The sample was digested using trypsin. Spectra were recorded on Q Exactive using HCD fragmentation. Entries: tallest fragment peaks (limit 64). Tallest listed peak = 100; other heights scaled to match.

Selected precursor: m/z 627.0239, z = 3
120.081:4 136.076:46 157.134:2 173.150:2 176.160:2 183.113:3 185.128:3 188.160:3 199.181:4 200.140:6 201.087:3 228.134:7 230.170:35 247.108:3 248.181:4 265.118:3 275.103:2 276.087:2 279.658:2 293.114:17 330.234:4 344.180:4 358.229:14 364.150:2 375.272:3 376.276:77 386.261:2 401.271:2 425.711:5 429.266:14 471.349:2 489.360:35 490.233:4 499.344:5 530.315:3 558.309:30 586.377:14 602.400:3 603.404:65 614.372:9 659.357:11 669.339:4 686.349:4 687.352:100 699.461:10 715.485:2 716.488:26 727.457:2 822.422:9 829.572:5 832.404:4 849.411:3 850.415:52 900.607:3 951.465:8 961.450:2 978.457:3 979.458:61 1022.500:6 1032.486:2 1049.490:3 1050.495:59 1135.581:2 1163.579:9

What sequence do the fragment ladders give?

The precursor ion at m/z 627.0239 carries charge 3+, so its neutral mass is 1878.050 Da.

y-ion ladder, read starting at the C-terminus, from H2O plus a proton (19.018):
y1 376.276: +357.258 = K(+229.16)
y2 489.360: +113.084 = L/I
y3 603.404: +114.044 = N
y4 716.488: +113.084 = L/I
y5 829.572: +113.084 = L/I
y6 900.607: +71.035 = A
Difference between MH+ and the last y ion: 978.45 = an unresolved gap

The b series goes from the N-terminus, and its starting value is a proton (1.007):
b1 358.229: +357.222 = Q with the terminal +229.16
b2 429.266: +71.037 = A
b3 558.309: +129.043 = perhaps E
b4 687.352: +129.043 = E
b5 850.415: +163.063 = Y
b6 979.458: +129.043 = E
b7 1050.495: +71.037 = A
b8 1163.579: +113.084 = L/I

So far the sequence reads [TMT6plex]-QA[129.043 Da]EYEALLNLK[TMT6plex], with masses in place of the unread parts. L stands for leucine or isoleucine, which have the same mass.

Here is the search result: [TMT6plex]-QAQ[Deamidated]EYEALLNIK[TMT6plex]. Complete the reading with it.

The gap of 129.043 is Q[Deamidated], calculated 129.043.
Its calculated mass is 1878.050 Da, and the precursor gives 1878.050.

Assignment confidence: 0.99
Peak identities:
m/z 376.276: y1
m/z 489.360: y2
m/z 603.404: y3
m/z 716.488: y4
m/z 829.572: y5
m/z 900.607: y6
m/z 358.229: b1
m/z 429.266: b2
m/z 558.309: b3
m/z 687.352: b4
m/z 850.415: b5
m/z 979.458: b6
m/z 1050.495: b7
m/z 1163.579: b8
m/z 471.349: y2-18
m/z 586.377: y3-17
m/z 699.461: y4-17
m/z 669.339: b4-18
m/z 832.404: b5-18
m/z 961.450: b6-18
m/z 1032.486: b7-18
m/z 330.234: a1
m/z 401.271: a2
m/z 530.315: a3
m/z 659.357: a4
m/z 822.422: a5
m/z 951.465: a6
m/z 1022.500: a7
m/z 1135.581: a8
m/z 157.134: int(AL-28)
m/z 185.128: int(AL)
m/z 200.140: int(LN-28)
m/z 201.087: int(AQ[Deamidated])
m/z 228.134: int(LN)
m/z 265.118: int(EY-28)
m/z 275.103: int(EY-18)
m/z 293.114: int(EY)
m/z 364.150: int(YEA)
m/z 136.076: immonium Y
m/z 230.170: intact tag